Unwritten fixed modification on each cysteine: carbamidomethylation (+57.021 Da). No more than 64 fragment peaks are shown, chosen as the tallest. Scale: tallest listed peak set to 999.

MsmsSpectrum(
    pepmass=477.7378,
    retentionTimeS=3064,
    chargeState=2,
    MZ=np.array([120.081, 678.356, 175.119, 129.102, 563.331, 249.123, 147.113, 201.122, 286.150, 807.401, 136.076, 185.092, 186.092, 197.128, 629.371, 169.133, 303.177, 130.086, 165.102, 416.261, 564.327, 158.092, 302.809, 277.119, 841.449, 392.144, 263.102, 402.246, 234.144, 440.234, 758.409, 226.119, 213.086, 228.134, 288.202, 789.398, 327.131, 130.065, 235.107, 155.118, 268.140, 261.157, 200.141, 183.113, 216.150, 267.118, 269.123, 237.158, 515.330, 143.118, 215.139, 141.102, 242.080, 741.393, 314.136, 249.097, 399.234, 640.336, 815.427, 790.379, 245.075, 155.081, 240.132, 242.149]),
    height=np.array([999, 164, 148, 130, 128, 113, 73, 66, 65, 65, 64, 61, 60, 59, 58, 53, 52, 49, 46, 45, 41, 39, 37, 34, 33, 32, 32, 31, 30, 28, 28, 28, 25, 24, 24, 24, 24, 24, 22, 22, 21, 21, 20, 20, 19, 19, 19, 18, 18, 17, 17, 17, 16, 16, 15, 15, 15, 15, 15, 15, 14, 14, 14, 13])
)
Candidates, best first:
  FEDFIQR	very high, 99%
Formula: C44H63N11O13; Precursor mass error: +0.4 ppm; Share of listed intensity explained: 58%; Bond coverage: 6 of 6; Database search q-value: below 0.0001; Observed mass: 953.461 Da; Order taken from the database: none
Peak identities:
ion	m/z
y1+	175.119
y2+	303.177
y3+	416.261
y4+	563.331
y5+	678.356
y6+	807.401
b2+	277.119
b3+	392.144
y1-NH3+	158.092
y2-NH3+	286.150
y3-NH3+	399.234
y6-H2O+	789.398
y6-NH3+	790.379
a2+	249.123
internal DF-CO	235.107
internal IQ	242.149
internal ED	245.075
internal DF	263.102
imm. F	120.081

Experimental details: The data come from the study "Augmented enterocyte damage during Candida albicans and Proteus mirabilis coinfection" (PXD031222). Organisms in this study: Candida albicans and Proteus mirabilis HI4320. The sample: strain: HI4320; medium: KBM cell culture medium; treatment: none (unconditioned medium); time: 5 h. Digestion: trypsin. MS instrument: Q Exactive HF.